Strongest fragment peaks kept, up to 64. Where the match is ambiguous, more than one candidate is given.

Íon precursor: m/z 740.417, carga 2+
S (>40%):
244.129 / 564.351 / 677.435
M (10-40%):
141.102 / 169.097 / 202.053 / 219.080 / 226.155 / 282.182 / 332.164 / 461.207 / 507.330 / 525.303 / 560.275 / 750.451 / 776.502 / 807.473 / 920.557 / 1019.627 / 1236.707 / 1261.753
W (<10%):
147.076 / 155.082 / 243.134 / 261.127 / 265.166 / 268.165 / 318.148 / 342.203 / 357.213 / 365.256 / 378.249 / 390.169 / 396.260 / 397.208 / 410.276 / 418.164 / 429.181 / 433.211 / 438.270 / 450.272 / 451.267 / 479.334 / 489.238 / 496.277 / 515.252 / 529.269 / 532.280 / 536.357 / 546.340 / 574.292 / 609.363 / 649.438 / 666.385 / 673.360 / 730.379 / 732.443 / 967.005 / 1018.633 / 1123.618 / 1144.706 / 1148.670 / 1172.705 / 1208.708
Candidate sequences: {"AM[Oxidation]LEVLGPKPALPAG": "99%"}
Mods: oxidation on M2
Formula: C67H114N16O19S
Share of listed intensity explained: 68%
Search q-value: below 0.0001
Protein match: Gelsolin (GSN, Q3SX14)
Residues: 218-232
Organism: Bos taurus
Ions assigned: int. PA-CO (141.102), y2 (147.076), b2-CH4SO (155.082), int. PA (169.097), b2 (219.080), int. PK (226.155), int. LE (243.134), y3 (244.129), int. M[Oxidation]L (261.127), b3-CH4SO (268.165), int. PAL (282.182), b3 (332.164), int. LEV (342.203), y4 (357.213), int. M[Oxidation]LE (390.169), int. LGPK (396.260), b4-CH4SO (397.208), int. KPAL (410.276), a4 (433.211), int. PALPA (450.272), b4 (461.207), int. M[Oxidation]LEV (489.238), b5-CH4SO (496.277), int. PKPAL (507.330), y6 (525.303), a5 (532.280), b5 (560.275), b6-CH4SO (609.363), b7-CH4SO (666.385), b6 (673.360), b7 (730.379), y8 (750.451), y9 (807.473), y10 (920.557), y11 (1019.627), b11 (1123.618), y12 (1148.670), b12-CH4SO (1172.705), a12 (1208.708), b12 (1236.707), y13 (1261.753)

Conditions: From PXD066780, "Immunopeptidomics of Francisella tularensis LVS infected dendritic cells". No protease digestion was performed before the peptides were measured. The spectra were recorded on Q Exactive.